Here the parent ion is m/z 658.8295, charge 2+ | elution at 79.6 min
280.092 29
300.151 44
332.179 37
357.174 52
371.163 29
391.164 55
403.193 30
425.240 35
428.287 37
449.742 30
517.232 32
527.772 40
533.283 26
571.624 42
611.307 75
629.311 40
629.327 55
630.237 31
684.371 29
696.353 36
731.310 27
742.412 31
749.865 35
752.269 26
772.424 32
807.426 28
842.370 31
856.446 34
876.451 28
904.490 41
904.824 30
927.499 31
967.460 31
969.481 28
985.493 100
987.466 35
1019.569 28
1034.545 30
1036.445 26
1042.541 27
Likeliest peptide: ADIDTIINEIEA
Reliability: 90%
Alternative assignments: none
Formula: C56H93N13O23 | Error: -4.8 ppm | Explained intensity: 27% | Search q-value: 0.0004 | Observed mass: 1315.644 Da
What each peak is:
m/z 300.151: b3
m/z 332.179: y3
m/z 611.307: b6-H2O
m/z 629.311: b6
m/z 742.412: b7
m/z 856.446: b8
m/z 967.460: b9-H2O
m/z 985.493: b9

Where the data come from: The specimen is from Flavobacterium johnsoniae. The sample: medium: CYE medium. Peptides were produced with trypsin as the protease. Spectrometer: timsTOF Pro.